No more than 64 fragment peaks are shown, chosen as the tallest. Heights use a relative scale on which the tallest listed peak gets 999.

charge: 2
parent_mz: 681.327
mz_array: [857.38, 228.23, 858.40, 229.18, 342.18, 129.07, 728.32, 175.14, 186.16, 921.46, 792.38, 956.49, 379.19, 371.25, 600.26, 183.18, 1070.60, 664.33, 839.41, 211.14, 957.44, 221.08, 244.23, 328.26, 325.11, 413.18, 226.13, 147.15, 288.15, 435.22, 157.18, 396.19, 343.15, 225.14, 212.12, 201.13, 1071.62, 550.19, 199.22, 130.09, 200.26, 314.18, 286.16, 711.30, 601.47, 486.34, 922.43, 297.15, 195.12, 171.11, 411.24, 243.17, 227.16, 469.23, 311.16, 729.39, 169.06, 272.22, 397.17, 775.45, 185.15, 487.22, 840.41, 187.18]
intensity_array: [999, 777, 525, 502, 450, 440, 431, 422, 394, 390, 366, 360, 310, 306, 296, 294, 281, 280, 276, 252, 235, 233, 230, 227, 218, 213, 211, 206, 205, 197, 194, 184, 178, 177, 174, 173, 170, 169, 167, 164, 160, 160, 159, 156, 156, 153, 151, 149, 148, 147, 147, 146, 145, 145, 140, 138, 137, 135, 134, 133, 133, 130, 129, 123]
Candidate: INNVEQNDM[Oxidation]LR
Assignment confidence: 99%
Modifications: oxidation on M9; Theoretical neutral mass: 1360.6405 Da; Intensity explained: 28%; Bonds covered: 9 of 10; Species: Mus musculus; Neutral mass: 1360.639 Da; Residues whose order the peaks leave open: I1-N2
What each peak is: 175.14 [y1], 288.15 [y2], 435.22 [y3], 550.19 [y4], 664.33 [y5], 792.38 [y6], 921.46 [y7], 228.23 [b2], 342.18 [b3], 157.18 [y1-18], 211.14 [b2-17], 325.11 [b3-17], 314.18 [a3], 413.18 [a4], 922.43 [y7 M+1]

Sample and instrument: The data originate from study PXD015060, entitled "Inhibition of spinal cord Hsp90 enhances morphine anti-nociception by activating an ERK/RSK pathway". The biological material was derived from Mus musculus. Recorded for this sample: material: spinal cord lysate; extract: SDS-PAGE gel slice, in-gel trypsin digest. Measured on Orbitrap Fusion Lumos. Low-resolution MS/MS; allow 0.5 m/z on fragment masses.